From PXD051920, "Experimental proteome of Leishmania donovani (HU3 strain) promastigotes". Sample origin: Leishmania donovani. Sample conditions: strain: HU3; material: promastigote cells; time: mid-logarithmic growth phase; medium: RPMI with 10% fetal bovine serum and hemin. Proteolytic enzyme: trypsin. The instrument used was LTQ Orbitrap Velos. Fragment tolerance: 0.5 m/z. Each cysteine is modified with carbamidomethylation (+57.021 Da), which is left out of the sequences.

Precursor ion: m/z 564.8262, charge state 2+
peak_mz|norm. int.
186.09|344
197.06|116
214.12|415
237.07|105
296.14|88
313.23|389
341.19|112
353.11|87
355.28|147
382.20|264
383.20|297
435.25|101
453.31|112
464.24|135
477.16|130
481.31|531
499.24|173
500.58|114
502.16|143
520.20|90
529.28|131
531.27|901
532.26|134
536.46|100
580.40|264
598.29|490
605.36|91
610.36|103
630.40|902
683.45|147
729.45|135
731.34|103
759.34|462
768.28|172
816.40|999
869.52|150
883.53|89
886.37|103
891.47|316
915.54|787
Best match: NVVSVVPTSAR [very high, 99%]
PTMs: none
Chemical formula: C48H85N15O16
Precursor error: +7.1 ppm
Bonds covered: 6 of 10
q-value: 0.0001
Neutral mass: 1127.638 Da
Order taken from the database: N1-V2, P7-S9, A10-R11
Fragment matches: 186.09 a2; 197.06 b2-NH3; 214.12 b2; 296.14 b3-NH3; 313.23 b3; 382.20 b4-H2O; 383.20 b4-NH3; 481.31 b5-H2O; 499.24 b5; 531.27 y5; 532.26 y5 13C; 580.40 b6-H2O; 598.29 b6; 630.40 y6; 729.45 y7; 816.40 y8; 883.53 b9; 915.54 y9